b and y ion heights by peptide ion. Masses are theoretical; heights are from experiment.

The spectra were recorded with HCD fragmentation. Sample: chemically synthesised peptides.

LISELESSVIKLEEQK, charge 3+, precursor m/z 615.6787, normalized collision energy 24
[147.1128,1] "y1+";[227.1754,13] "b2+";[275.1714,1] "y2+";[314.2074,1] "b3+";[404.2140,1] "y3+"
[443.2500,1] "b4+";[444.2635,1] "y7++";[533.2566,1] "y4+";[556.3341,1] "b5+";[580.8297,1] "y10++"
[645.3510,4] "y11++";[646.3406,1] "y5+";[701.8930,7] "y12++";[766.4143,5] "y13++";[774.4356,1] "y6+"
[809.9304,100] "y14++";[866.4724,6] "y15++";[887.5197,1] "y7+";[986.5881,1] "y8+";[1073.6201,1] "y9+"
[1160.6521,1] "y10+"

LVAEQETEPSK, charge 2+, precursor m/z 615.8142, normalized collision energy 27
[147.1128,3] "y1+";[213.1598,48] "b2+";[234.1448,4] "y2+";[284.1969,9] "b3+";[331.1976,47] "y3+"
[409.6982,4] "y7++";[413.2395,4] "b4+";[460.2402,5] "y4+";[474.2195,2] "y8++";[509.7380,8] "y9++"
[541.2980,2] "b5+";[559.2722,4] "y10++";[561.2878,7] "y5+";[690.3304,12] "y6+";[771.3883,2] "b7+"
[818.3890,19] "y7+";[900.4309,5] "b8+";[947.4316,19] "y8+";[997.4836,2] "b9+";[1018.4688,100] "y9+"
[1084.5157,1] "b10+";[1117.5371,6] "y10+"

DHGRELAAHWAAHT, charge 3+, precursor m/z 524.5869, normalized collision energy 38
[120.0655,36] "y1+";[129.0659,1] "y2++";[233.6115,3] "b4++";[253.0931,52] "b2+";[257.1244,72] "y2+"
[298.1328,20] "b5++";[310.1146,2] "b3+";[328.1616,24] "y3+";[354.6748,30] "b6++";[361.6721,23] "y6++"
[390.1934,43] "b7++";[397.1906,5] "y7++";[399.1987,28] "y4+";[425.7119,26] "b8++";[432.7092,2] "y8++"
[466.2157,51] "b4+";[489.2512,1] "y9++";[494.2414,100] "b9++";[585.2780,32] "y5+";[587.2811,35] "b10++"
[595.2583,9] "b5+";[622.7996,49] "b11++";[658.3182,22] "b12++";[660.3338,9] "y12++";[708.3423,11] "b6+"
[722.3369,6] "y6+";[779.3795,27] "b7+";[793.3740,3] "y7+";[850.4166,87] "b8+";[987.4755,19] "b9+"

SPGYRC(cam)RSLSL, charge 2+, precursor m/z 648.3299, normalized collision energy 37
[132.1019,85] "y1+";[185.0921,57] "b2+";[219.1339,100] "y2+";[242.1135,47] "b3+";[439.2085,63] "b7++"
[482.7245,44] "b8++";[539.2665,20] "b9++";[582.7826,74] "b10++";[735.3818,38] "y6+"

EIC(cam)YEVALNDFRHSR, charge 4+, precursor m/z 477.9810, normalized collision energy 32
[175.1190,9] "y1+";[243.1339,2] "b2+";[262.1510,2] "y2+";[351.6934,40] "y5++";[399.2099,5] "y3+"
[403.1646,10] "b3+";[409.2068,5] "y6++";[466.2283,36] "y7++";[522.7703,57] "y8++";[558.2889,100] "y9++"
[566.2279,2] "b4+";[607.8231,39] "y10++";[672.3444,15] "y11++";[695.2705,2] "b5+"

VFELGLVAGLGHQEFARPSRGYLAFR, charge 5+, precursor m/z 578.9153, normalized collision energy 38
[175.1190,56] "y1+";[247.1441,33] "b2+";[376.1867,13] "b3+";[408.2316,6] "y10+++";[533.7933,16] "y9++"
[566.6339,12] "y14+++";[612.3202,20] "y15+++";[631.3273,38] "y16+++";[669.0220,16] "y17+++";[688.0292,60] "y18+++"
[711.7082,100] "y19+++";[720.8966,6] "y12++";[726.3933,12] "y6+";[744.7310,43] "y20+++";[782.4257,10] "y21+++"
[785.4178,6] "y13++";[801.4329,28] "y22+++";[839.1276,8] "y23+++";[849.4471,10] "y14++";[946.4874,10] "y16++"
[1031.5402,9] "y18++"

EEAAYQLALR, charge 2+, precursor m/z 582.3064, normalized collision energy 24
[175.1190,20] "y1+";[259.0925,22] "b2+";[288.2030,15] "y2+";[330.1296,15] "b3+";[359.2401,36] "y3+"
[382.2267,14] "y6++";[401.1667,7] "b4+";[417.7452,4] "y7++";[453.2638,9] "y8++";[472.3242,42] "y4+"
[564.2300,2] "b5+";[600.3828,74] "y5+";[692.2886,2] "b6+";[763.4461,100] "y6+";[834.4832,40] "y7+"
[905.5203,57] "y8+";[1034.5629,3] "y9+"

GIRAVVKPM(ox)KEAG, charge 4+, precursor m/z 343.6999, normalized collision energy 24
[147.0764,3] "y2+";[164.1106,3] "b3++";[171.1128,4] "b2+";[199.6292,2] "b4++";[324.6547,11] "y6++"
[327.2139,9] "b3+";[388.7022,11] "y7++";[398.2510,10] "b4+";[401.2289,100] "y11+++";[404.2140,3] "y4+"
[438.2364,32] "y8++";[438.9236,22] "y12+++";[487.7706,3] "y9++";[497.3195,1] "b5+";[523.2892,3] "y10++"
[648.3021,27] "y6+";[776.3971,1] "y7+"

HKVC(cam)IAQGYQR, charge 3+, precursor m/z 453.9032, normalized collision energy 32
[175.1190,30] "y1+";[233.6241,2] "y3++";[263.1338,4] "b4++";[266.1612,12] "b2+";[303.1775,11] "y2+"
[319.6758,8] "b5++";[355.1943,5] "b6++";[365.2296,6] "b3+";[466.2408,15] "y3+";[523.2623,100] "y4+"
[525.2602,15] "b4+";[593.2953,2] "b10++";[638.3443,6] "b5+";[651.3209,84] "y5+";[709.3814,8] "b6+"
[722.3580,58] "y6+";[835.4421,3] "y7+";[995.4727,2] "y8+"

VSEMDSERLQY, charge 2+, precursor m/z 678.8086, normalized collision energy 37
[182.0812,11] "y1+";[187.1077,25] "b2+";[310.1397,3] "y2+";[316.1503,9] "b3+";[579.3250,21] "y4+"
[708.3675,16] "y5+";[795.3995,100] "y6+";[910.4265,91] "y7+";[934.3935,14] "b8+";[1041.4669,79] "y8+"
[1047.4775,3] "b9+";[1170.5095,35] "y9+";[1257.5416,53] "y10+"

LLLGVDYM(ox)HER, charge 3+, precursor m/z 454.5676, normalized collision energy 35
[175.1190,76] "y1+";[227.1754,99] "b2+";[304.1616,31] "y2+";[376.1632,28] "y5++";[433.6767,61] "y6++"
[441.2205,68] "y3+";[483.2109,40] "y7++";[511.7216,100] "y8++";[568.2637,46] "y9++";[588.2559,26] "y4+"
[751.3192,40] "y5+";[866.3461,87] "y6+";[965.4146,9] "y7+";[1022.4360,43] "y8+"